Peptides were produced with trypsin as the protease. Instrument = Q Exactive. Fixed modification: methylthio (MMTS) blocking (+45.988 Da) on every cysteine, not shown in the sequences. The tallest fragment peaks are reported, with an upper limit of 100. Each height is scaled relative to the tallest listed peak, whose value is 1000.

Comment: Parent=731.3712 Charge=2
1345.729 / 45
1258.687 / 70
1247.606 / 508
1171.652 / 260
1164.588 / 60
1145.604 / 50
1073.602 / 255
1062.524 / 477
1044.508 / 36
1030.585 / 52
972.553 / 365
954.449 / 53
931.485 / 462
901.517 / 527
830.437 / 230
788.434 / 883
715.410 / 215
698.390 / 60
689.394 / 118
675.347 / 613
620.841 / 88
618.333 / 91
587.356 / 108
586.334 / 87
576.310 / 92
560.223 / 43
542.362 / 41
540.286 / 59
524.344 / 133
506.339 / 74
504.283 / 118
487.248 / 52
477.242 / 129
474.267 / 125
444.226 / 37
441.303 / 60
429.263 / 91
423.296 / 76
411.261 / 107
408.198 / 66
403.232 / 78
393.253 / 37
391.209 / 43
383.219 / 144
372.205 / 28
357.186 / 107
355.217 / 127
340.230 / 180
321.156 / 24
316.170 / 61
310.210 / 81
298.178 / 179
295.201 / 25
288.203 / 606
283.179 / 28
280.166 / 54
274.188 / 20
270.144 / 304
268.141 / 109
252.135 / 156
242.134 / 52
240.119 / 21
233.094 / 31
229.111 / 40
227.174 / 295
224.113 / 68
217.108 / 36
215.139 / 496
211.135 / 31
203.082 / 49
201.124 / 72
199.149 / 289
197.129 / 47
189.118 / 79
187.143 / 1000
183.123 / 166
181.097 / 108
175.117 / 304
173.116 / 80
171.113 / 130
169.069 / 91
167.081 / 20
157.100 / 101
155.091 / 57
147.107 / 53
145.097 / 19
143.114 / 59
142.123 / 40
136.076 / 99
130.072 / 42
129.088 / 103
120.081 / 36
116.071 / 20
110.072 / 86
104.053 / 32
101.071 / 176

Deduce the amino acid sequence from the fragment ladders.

Neutral mass 1460.728 Da (precursor m/z 731.3712, 2+).

y ladder (C-terminus first), start = water + proton (19.018):
y1 175.117: +156.099 = R
y2 288.203: +113.086 = L/I
y3 403.232: +115.029 = D
y4 474.267: +71.035 = A
y5 587.356: +113.089 = L/I
y6 715.410: +128.054 = Q
y7 830.437: +115.027 = D
y8 931.485: +101.048 = T
y9 1062.524: +131.039 = M
y11 1247.606: +185.082 = possibly A + N, or G + Q
From the end of the y ladder to the whole peptide (MH+): 214.13 = possibly L/I + T

Sequence with mass gaps: [214.13][185.082]MTDQLADLR. Each L may be isoleucine.

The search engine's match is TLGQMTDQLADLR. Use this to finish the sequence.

- TL: calculated 214.132, observed 214.13
- GQ: calculated 185.080, observed 185.082
The peptide's calculated mass is 1460.729 Da.

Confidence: 0.99
Ions assigned: 175.117 y1 | 288.203 y2 | 403.232 y3 | 474.267 y4 | 587.356 y5 | 715.410 y6 | 830.437 y7 | 931.485 y8 | 1062.524 y9 | 1247.606 y11 | 215.139 b2 | 698.390 y6-NH3 | 1044.508 y9-H2O | 197.129 b2-H2O | 187.143 a2 | 101.071 imm. Q | 104.053 imm. M